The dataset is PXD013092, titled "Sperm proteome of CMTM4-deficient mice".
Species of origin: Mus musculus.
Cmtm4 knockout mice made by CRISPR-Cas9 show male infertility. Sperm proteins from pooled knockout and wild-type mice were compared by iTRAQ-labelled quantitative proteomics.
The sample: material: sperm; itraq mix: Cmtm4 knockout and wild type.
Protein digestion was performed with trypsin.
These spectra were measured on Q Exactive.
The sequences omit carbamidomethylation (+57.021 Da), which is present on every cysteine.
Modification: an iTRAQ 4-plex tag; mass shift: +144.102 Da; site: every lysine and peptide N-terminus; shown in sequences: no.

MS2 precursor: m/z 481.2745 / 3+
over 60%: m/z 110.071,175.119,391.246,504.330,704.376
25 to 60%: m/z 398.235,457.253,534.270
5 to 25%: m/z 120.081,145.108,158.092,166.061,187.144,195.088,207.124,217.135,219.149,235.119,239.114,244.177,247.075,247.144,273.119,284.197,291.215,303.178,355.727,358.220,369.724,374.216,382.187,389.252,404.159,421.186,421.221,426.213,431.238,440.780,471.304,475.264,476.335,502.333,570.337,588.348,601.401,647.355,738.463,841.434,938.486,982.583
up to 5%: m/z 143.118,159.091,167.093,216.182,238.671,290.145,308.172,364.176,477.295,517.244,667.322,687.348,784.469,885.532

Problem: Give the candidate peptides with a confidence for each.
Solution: VFIPHGLIMDR, 99%

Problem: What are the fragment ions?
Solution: 175.119 -> y1, 290.145 -> y2, 421.186 -> y3, 534.270 -> y4, 647.355 -> y5, 704.376 -> y6, 841.434 -> y7, 421.221 -> y7++, 938.486 -> y8, 244.177 -> b1, 391.246 -> b2, 504.330 -> b3, 369.724 -> b5++, 398.235 -> b6++, 158.092 -> y1-NH3, 273.119 -> y2-NH3, 404.159 -> y3-NH3, 517.244 -> y4-NH3, 687.348 -> y6-NH3, 216.182 -> a1, 476.335 -> a3, 167.093 -> int. HG-CO, 195.088 -> int. HG, 207.124 -> int. PH-CO, 235.119 -> int. PH, 247.075 -> int. MD, 284.197 -> int. GLI, 308.172 -> int. HGL, 110.071 -> H immonium, 120.081 -> F immonium, 145.108 -> tag ion

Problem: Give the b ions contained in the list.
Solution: b1, b2, b3, b5 and b6.

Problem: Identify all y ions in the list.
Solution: y1, y2, y3, y4, y5, y6, y7 and y8.

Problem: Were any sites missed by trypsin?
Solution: Zero.